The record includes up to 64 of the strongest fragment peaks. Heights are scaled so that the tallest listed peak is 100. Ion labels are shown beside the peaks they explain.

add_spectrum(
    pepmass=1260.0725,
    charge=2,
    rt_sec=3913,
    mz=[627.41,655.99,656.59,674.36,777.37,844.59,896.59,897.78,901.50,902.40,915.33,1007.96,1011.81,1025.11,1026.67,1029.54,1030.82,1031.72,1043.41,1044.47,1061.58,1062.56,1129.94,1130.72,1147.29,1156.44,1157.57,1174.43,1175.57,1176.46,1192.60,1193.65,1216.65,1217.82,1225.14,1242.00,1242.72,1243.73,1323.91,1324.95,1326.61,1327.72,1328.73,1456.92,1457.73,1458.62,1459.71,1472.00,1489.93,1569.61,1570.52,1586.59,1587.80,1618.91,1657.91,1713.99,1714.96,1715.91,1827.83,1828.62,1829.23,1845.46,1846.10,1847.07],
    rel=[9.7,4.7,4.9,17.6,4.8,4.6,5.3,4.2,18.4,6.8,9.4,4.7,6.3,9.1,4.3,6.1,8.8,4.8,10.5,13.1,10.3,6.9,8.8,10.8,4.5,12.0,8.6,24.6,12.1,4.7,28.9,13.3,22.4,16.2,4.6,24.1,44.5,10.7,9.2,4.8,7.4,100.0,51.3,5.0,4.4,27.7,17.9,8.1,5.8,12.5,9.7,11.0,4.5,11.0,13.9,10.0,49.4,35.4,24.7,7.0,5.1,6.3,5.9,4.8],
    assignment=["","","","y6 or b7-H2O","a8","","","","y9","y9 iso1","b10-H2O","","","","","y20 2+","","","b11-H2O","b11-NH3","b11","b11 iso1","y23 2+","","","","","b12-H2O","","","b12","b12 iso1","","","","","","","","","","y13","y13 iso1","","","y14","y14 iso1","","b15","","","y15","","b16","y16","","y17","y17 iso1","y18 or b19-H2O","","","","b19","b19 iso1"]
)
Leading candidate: MEGGSTEIGAQMPSLEGGLSTSDMK[Label:13C(6)]
Confidence: high
Elemental formula: C95[13C]6H169N27O41S3; Source protein: AHNAK nucleoprotein (Ahnak, E9Q616); Taxon: Mus musculus; Observed mass: 2518.130 Da

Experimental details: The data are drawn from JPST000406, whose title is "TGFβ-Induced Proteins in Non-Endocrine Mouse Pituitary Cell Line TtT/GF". Organism: Mus musculus. TtT/GF cells SILAC-labelled (light Arg/Lys vs 13C6 Arg/Lys); vehicle (light) mixed with TGFβ or SB431542 (heavy) samples; proteins fractionated into about 24 fractions; LC-MS/MS on LTQ Orbitrap. Sample conditions: strain: TtT/GF; material: cultured cells; silac mix: vehicle (light) and TGFβ (heavy); fraction: fraction 1. The protease here was trypsin. Measured on LTQ Orbitrap. Fragment masses are of low resolution, good to about 0.5 m/z.